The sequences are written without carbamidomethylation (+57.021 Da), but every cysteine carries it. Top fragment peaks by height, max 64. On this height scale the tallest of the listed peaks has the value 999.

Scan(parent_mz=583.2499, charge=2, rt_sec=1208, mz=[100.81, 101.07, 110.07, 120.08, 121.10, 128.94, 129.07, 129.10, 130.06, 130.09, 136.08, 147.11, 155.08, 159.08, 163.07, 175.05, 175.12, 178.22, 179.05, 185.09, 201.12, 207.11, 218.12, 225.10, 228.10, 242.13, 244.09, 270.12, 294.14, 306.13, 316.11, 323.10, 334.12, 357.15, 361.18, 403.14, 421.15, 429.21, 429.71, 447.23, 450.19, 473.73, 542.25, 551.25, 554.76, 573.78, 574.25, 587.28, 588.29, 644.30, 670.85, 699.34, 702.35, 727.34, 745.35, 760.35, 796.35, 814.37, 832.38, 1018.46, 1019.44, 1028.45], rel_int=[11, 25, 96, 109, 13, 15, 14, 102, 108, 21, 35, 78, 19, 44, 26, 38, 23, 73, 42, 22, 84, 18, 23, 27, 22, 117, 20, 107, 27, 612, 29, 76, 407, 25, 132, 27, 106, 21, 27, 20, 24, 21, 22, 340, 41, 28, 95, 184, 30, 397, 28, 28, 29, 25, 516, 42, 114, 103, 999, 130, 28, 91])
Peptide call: M(+15.99)WSTGPEARD, probability 99%
Formula: C48H72N14O18S
Calculated mass: 1164.4870 Da
Precursor mass error: -1.5 ppm
Backbone bonds with an ion: 6 of 9
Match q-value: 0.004
Order not shown by the fragments: P6-E7, A8-D10
Fragment annotation:
| m/z | ion |
|---|---|
| 361.18 | y3 +ARD |
| 587.28 | y5 +PE |
| 294.14 | y5²⁺ |
| 644.30 | y6 +G |
| 745.35 | y7 +T |
| 832.38 | y8 +S |
| 1018.46 | y9 +W |
| 334.12 | b2 +M(+15.99)W |
| 421.15 | b3 +S |
| 727.34 | y7-H2O |
| 814.37 | y8-H2O |
| 270.12 | b2-CH4SO |
| 316.11 | b2-H2O |
| 357.15 | b3-CH4SO |
| 403.14 | b3-H2O |
| 306.13 | a2 |
| 551.25 | precursor-CH4SO²⁺ |
| 574.25 | precursor-H2O²⁺ |
| 155.08 | internal GP |
| 159.08 | internal TG |
| 588.29 | y5 13C |
| 1019.44 | y9 13C |

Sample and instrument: Conditions of this sample: run type: standard; material: synthetic tryptic peptide pool. Setup: Orbitrap Fusion ETD, HCD. These are synthetic peptides, not a digest.